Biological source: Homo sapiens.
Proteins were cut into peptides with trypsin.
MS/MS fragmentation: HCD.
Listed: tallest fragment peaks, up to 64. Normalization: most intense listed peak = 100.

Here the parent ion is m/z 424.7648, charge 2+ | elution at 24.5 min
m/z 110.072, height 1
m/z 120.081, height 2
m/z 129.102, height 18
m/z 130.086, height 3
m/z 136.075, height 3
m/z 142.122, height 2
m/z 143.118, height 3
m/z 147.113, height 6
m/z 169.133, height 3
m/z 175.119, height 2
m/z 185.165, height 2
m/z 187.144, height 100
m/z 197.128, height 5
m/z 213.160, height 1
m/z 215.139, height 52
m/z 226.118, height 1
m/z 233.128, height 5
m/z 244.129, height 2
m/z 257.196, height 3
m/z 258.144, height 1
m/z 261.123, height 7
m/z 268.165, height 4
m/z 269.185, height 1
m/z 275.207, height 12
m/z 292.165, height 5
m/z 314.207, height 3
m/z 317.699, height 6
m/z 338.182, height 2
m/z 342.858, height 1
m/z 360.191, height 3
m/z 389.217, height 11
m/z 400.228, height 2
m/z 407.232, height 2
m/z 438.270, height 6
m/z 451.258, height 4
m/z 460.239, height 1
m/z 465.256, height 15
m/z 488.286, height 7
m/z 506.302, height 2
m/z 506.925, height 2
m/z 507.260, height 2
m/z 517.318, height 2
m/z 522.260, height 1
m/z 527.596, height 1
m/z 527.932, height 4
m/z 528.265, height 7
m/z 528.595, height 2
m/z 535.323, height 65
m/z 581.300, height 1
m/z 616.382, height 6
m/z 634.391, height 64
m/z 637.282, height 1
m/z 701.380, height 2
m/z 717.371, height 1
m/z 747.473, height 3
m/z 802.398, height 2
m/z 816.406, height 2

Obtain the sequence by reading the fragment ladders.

At charge 2+, a precursor m/z of 424.7648 gives a neutral mass of 847.515 Da.

y series, read from the C-terminus, beginning at water plus a proton (19.018):
y1 147.113: +128.095 = K
y2 275.207: +128.094 = K
y3 438.270: +163.063 = Y
y4 535.323: +97.053 = P
y5 634.391: +99.068 = V
y6 747.473: +113.082 = L/I
Intact peptide (MH+) less the final y ion: 101.05 = T

Here is the b series, read from the N-terminus and starting from a proton (1.007):
b2 215.139: +214.132 = tentatively L/I + T, order unknown
b3 314.207: +99.068 = V

The match is TIVPYKK (calculated mass 847.517 Da). These steps cannot tell L from I.

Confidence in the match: 99%
Peak identities: 147.113 y1, 275.207 y2, 438.270 y3, 535.323 y4, 268.165 y4²⁺, 634.391 y5, 317.699 y5²⁺, 747.473 y6, 215.139 b2, 314.207 b3, 129.102 y1-H2O, 130.086 y1-NH3, 257.196 y2-H2O, 197.128 b2-H2O, 187.144 a2, 185.165 internal-IV-CO, 213.160 internal-IV, 233.128 internal-PY-CO, 261.123 internal-PY, 292.165 internal-YK, 360.191 internal-VPY, 389.217 internal-PYK, 488.286 internal-VPYK, 136.075 Imm-Y